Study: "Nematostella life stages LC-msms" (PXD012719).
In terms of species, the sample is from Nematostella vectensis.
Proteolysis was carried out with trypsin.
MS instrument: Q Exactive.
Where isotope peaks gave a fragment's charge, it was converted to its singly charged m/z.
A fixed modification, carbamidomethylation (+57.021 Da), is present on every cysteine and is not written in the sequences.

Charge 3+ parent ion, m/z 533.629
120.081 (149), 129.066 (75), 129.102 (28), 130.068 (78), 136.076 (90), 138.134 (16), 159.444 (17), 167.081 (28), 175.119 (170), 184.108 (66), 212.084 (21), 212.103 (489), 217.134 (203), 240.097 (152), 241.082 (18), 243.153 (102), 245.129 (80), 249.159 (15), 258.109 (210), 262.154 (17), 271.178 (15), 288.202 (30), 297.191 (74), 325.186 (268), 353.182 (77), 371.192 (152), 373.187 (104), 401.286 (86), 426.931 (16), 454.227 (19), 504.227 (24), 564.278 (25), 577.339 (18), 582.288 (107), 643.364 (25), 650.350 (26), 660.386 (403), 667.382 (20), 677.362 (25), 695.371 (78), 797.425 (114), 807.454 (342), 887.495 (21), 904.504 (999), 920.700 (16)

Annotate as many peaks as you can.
{"y1 +R": 175.12, "y2 +L": 288.20, "y3 +L": 401.29, "y5 +QM": 660.39, "y6 +F": 807.45, "y7 +P": 904.50, "b2 +EQ": 258.11, "b3 +I": 371.19, "b5 +PN": 582.29, "b6 +I": 695.37, "y2-NH3": 271.18, "y5-NH3": 643.36, "b2-H2O": 240.10, "b2-NH3": 241.08, "b3-H2O": 353.18, "b5-H2O": 564.28, "b6-H2O": 677.36, "internal PN-CO": 184.11, "internal PN": 212.10, "internal PF-CO": 217.13, "internal PF": 245.13, "internal IPN": 325.19, "internal PFQ": 373.19, "internal PFQM": 504.23, "immonium F": 120.08}

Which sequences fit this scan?
EQIPNIPFQMLLR
Reliability: secure, 99%

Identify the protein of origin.
Pyruvate carboxylase (NEMVEDRAFT_v1g178585, A7RIZ1), residues 650 to 662 (other genes whose proteins hold it: 1).

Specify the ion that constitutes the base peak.
m/z 904.504 is due to y7, that is, the last 7 residues (PFQMLLR), charge 1+.